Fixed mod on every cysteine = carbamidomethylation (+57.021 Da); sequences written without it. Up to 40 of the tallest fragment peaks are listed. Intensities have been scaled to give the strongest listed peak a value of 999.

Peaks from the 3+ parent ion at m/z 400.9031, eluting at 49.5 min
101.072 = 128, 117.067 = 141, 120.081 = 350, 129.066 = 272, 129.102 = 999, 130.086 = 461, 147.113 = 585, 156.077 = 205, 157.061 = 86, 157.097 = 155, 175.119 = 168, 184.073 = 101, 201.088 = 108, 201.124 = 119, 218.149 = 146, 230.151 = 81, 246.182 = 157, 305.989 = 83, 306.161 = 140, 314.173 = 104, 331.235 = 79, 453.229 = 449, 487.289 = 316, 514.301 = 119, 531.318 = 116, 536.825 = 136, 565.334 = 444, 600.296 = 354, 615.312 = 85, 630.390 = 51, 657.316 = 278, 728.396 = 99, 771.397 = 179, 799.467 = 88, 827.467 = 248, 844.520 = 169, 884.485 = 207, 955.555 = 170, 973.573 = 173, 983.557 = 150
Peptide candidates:
* AGVETIRDIVK (near certain)
Precursor mass error: +0.1 ppm
Share of listed intensity explained: 48%
Species: Clostridioides difficile
Precursor neutral mass: 1199.687 Da
Labelled peaks:
m/z 147.113: y1
m/z 246.182: y2
m/z 630.390: y5
m/z 844.520: y7
m/z 973.573: y8
m/z 487.289: y8 2+
m/z 536.825: y9 2+
m/z 565.334: y10 2+
m/z 129.066: b2
m/z 129.102: y1-H2O
m/z 130.086: y1-NH3
m/z 955.555: y8-H2O
m/z 101.072: a2

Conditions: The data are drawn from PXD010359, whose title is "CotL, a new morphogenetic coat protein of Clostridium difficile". The sample was taken from Clostridioides difficile 630. Experimental condition: strain: 630; material: spores; extract: total spore proteins, urea 8 M. Cleavage enzyme: trypsin. Mass spectrometer Q Exactive HF, fragmentation HCD.